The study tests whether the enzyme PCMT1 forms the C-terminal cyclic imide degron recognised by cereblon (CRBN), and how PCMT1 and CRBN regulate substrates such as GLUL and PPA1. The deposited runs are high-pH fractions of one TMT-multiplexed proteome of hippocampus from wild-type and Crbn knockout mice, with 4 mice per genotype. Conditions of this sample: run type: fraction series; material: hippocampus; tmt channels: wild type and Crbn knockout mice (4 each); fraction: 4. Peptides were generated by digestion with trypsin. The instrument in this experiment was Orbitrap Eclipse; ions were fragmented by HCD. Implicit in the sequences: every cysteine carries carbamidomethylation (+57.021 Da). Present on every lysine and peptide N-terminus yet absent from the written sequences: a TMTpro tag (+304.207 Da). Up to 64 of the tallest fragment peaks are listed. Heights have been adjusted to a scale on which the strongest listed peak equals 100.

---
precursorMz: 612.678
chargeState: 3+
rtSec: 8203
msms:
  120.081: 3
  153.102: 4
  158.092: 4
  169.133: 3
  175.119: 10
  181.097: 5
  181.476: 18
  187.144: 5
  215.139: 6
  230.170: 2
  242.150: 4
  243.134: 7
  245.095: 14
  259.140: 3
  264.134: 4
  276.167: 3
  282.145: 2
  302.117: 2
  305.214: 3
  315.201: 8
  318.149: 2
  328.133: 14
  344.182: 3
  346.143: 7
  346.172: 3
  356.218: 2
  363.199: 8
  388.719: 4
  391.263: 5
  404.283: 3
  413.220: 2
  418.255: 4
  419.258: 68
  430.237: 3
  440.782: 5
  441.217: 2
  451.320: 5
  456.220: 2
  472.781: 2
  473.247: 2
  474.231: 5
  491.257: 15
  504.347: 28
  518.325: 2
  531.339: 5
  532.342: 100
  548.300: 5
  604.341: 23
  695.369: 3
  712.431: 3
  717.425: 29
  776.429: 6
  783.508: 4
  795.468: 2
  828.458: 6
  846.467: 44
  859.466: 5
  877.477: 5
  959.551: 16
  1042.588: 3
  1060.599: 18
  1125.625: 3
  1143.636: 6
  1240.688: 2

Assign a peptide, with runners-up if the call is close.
{"NIPM[Oxidation]TLELLQSTR": 0.99}

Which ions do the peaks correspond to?
175.119: y1 | 276.167: y2 | 363.199: y3 | 491.257: y4 | 604.341: y5 | 717.425: y6 | 846.467: y7 | 959.551: y8 | 1060.599: y9 | 419.258: b1 | 532.342: b2 | 776.429: b4 | 877.477: b5 | 158.092: y1-NH3 | 259.140: y2-NH3 | 346.172: y3-NH3 | 473.247: y4-H2O | 474.231: y4-NH3 | 828.458: y7-H2O | 1042.588: y9-H2O | 1143.636: y10-CH4SO | 1240.688: y11-CH4SO | 712.431: b4-CH4SO | 859.466: b5-H2O | 391.263: a1 | 504.347: a2 | 187.144: int. TL-CO | 215.139: int. TL | 242.150: int. LQ | 243.134: int. LE | 245.095: int. PM[Oxidation] | 328.133: int. PM[Oxidation]T-H2O | 344.182: int. TLE | 346.143: int. PM[Oxidation]T | 356.218: int. LEL | 305.214: cleaved tag

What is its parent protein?
Transcription elongation factor A protein 1 (TCEA1, P23193, Homo sapiens), residues 33 to 45; it is shared, with other genes numbering 1.

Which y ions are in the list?
y1, y2, y3, y4, y5, y6, y7, y8 and y9.